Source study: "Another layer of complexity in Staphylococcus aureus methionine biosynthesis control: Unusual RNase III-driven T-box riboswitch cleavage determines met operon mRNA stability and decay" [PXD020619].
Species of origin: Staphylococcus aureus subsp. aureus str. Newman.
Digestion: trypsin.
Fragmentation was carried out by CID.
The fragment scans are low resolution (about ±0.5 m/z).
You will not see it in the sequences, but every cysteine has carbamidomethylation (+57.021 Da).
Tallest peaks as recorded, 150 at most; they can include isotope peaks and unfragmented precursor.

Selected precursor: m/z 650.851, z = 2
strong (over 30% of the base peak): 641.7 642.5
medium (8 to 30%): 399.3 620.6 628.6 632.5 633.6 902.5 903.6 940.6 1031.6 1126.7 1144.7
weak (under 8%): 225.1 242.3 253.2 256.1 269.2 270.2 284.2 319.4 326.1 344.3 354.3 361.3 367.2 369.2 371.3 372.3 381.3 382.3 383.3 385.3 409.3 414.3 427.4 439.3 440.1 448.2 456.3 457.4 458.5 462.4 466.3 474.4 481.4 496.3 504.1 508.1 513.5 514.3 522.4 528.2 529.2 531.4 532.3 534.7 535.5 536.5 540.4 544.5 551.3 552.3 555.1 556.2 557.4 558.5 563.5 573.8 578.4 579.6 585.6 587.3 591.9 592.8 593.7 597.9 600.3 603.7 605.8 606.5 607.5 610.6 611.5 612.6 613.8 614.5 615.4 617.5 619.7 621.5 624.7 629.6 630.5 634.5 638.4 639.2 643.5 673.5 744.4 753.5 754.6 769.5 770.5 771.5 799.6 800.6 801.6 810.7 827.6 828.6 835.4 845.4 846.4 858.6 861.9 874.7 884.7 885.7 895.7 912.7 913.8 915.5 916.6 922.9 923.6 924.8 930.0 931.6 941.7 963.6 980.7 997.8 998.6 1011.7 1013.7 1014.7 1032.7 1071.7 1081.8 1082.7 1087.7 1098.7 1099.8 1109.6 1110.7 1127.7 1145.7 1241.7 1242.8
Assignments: 531.4 y(5), 744.4 y(7), 902.5 y(9), 1031.6 y(10), 1144.7 y(11), 270.2 b(2), 399.3 b(3), 770.5 b(7), 940.6 b(9), 997.8 b(10), 1126.7 b(11), 344.3 y(3)-17, 514.3 y(5)-17, 923.6 b(9)-17, 1109.6 b(11)-17, 371.3 a(3), 1098.7 a(11), 641.7 precursor-18(2+), 532.3 y(5) isotope, 771.5 b(7) isotope, 903.6 y(9) isotope, 924.8 b(9)-17 isotope, 941.7 b(9) isotope, 998.6 b(10) isotope, 1032.7 y(10) isotope, 1110.7 b(11)-17 isotope, 1145.7 y(11) isotope
Best candidate: RIEGTVNGIGER (almost certain)
PTMs: none
Calculated monoisotopic mass: 1299.6895 Da
Share of listed intensity explained: 33%
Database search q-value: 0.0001
Protein match: 2-isopropylmalate synthase (leuA, A6QIQ3)
Position in protein: 224-235
Measured neutral mass: 1299.687 Da
Stretches of unproven order: G4-T5, V6-N7, G8-I9